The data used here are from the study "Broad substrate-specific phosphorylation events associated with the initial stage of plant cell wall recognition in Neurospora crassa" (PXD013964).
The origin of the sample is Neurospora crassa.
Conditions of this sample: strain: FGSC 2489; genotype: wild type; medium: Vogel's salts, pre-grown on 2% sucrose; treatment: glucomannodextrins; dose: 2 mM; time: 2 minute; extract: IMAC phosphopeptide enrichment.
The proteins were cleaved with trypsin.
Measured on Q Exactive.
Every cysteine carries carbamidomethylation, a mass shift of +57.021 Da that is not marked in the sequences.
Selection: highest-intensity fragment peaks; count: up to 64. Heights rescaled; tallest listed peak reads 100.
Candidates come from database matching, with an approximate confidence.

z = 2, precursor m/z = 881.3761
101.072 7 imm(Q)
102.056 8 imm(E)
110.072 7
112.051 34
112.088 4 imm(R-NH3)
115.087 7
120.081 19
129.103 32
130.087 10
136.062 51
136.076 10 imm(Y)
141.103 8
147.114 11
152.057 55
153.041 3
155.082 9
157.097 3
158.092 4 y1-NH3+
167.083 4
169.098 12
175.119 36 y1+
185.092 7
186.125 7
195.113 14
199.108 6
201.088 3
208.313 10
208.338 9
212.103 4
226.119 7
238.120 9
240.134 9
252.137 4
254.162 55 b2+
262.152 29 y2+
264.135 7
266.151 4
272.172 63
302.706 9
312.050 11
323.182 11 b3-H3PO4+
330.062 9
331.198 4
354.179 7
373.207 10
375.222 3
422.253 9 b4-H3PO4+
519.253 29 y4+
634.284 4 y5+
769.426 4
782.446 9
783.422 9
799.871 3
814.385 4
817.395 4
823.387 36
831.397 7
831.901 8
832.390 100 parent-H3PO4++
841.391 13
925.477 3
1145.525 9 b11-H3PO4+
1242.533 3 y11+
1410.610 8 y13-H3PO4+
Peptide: RPS[+79.9663]VSAGTYEDQESR
ID confidence: fairly high
Mods: phosphorylation on S3
Formula: C68H109N22O31P
Calculated monoisotopic mass: 1760.7367 Da
Precursor error: +0.6 ppm
Bond coverage: 6 of 14
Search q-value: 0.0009
Species: Neurospora crassa
Order not shown by the fragments: R1-P2, S3-V4, S5-E10, Q12-E13